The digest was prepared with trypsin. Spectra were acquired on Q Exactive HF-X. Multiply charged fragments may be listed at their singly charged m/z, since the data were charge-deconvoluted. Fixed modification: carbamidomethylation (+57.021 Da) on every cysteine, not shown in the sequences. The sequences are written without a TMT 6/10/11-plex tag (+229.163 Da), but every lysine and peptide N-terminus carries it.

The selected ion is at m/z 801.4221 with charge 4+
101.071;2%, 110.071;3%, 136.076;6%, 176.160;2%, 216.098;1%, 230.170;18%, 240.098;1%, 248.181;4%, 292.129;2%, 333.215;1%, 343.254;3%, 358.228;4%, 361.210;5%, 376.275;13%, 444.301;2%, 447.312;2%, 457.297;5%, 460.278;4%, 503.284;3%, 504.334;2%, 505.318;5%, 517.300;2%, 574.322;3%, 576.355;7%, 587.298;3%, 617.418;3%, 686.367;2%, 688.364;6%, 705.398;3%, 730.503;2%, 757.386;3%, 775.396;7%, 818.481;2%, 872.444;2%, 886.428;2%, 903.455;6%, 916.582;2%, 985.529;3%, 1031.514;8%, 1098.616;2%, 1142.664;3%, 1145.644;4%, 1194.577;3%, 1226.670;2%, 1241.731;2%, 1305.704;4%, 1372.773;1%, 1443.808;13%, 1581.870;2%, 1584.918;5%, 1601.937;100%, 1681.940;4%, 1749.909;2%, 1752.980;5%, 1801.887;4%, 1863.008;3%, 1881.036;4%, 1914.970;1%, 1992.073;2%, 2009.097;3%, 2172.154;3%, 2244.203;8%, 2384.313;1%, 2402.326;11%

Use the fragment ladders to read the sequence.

Precursor neutral mass is 3201.659 Da (m/z 801.4221, charge state 4+).

y series from the C-terminal end, starting value H2O + H+ (19.018):
y1 376.275: +357.257 = K(+229.16)
y2 505.318: +129.043 = E
y3 576.355: +71.037 = A
y4 705.398: +129.043 = E
y5 818.481: +113.083 = L/I
y? 1681.940: +863.459 = residues left unassigned
y? 1752.980: +71.040 = A
y? 1881.036: +128.056 = Q
y? 2009.097: +128.061 = Q
y? 2172.154: +163.057 = Y
Last y ion to MH+: 1030.51 = residues left unassigned

Series: b; read from: N-terminus; start: a proton (1.007):
b1 343.254: +342.247 = L/I with the terminal +229.16
b2 503.284: +160.030 = C(+57.02)
b3 574.322: +71.038 = A
b4 688.364: +114.042 = N
b5 775.396: +87.032 = S
b6 903.455: +128.059 = Q
b7 1031.514: +128.059 = Q
b8 1194.577: +163.063 = Y

What the steps support is LCANSQQYQQA[863.459 Da]LEAEK; they leave the rest open. Each L may be isoleucine.

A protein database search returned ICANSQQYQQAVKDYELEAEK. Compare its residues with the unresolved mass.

The gap of 863.459 is VK(+229.16)DYE, calculated 863.459.
Whole peptide: calculated 3201.658 Da, measured 3201.659.

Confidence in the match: very strong
Fragment assignments: y1 = 376.275, y2 = 505.318, y3 = 576.355, y4 = 705.398, y5 = 818.481, y10 = 1681.940, y11 = 1752.980, y12 = 1881.036, y13 = 2009.097, y14 = 2172.154, b1 = 343.254, b2 = 503.284, b3 = 574.322, b4 = 688.364, b5 = 775.396, b6 = 903.455, b7 = 1031.514, b8 = 1194.577, y13-NH3 = 1992.073, b5-H2O = 757.386, b6-NH3 = 886.428, Q immonium = 101.071, Y immonium = 136.076, cleaved tag = 230.170